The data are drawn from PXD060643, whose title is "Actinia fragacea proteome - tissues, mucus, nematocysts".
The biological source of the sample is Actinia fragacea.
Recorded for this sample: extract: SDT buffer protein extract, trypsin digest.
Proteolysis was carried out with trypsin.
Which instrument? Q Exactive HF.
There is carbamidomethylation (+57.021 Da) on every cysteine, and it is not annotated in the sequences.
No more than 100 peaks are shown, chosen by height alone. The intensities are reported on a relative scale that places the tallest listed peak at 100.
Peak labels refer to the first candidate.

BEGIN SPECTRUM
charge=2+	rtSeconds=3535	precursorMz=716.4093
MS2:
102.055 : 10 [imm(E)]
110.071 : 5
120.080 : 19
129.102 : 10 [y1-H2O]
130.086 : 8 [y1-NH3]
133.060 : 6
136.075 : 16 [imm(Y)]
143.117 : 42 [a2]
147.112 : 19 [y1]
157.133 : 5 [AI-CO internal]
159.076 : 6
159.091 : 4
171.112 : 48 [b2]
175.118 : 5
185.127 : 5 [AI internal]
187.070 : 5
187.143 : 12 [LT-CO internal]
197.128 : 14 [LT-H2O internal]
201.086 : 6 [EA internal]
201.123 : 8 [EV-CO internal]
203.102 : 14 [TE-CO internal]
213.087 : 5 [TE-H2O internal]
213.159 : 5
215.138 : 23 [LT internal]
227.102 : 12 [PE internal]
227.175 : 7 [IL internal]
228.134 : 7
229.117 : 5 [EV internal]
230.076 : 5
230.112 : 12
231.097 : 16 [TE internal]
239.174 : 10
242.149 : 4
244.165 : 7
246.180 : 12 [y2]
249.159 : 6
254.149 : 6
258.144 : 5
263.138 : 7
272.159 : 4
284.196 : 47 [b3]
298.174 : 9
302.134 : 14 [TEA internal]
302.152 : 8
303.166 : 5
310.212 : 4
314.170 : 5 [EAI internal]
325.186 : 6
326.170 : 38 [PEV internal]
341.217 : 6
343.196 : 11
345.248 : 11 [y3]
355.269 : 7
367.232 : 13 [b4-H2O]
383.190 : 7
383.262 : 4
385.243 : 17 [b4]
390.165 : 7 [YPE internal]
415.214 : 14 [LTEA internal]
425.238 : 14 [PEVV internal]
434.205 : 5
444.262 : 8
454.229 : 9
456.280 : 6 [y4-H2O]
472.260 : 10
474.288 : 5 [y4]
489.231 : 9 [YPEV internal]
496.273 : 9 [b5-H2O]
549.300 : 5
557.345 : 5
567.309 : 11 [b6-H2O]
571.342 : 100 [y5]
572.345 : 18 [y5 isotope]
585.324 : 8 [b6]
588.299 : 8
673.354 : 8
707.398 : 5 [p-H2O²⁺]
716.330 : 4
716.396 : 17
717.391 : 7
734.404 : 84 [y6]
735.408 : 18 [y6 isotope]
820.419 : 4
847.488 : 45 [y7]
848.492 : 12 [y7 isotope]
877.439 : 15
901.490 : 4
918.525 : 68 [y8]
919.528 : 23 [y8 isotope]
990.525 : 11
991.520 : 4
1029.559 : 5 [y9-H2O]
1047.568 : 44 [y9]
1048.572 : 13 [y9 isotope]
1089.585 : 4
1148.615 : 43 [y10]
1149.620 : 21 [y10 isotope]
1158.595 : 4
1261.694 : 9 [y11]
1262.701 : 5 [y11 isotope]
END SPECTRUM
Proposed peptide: GILTEAIYPEVVK (prob. 0.99)
Modified residues: none | Molecular formula: C67H110N14O20 | Monoisotopic mass: 1430.8021 Da | Precursor mass error: +1.4 ppm | Explained intensity: 76% | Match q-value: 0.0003 | From protein: Serine/threonine protein phosphatase 2A regulatory subunit (LOC116288369, A0A6P8HEK3) | Order not shown by the fragments: G1-I2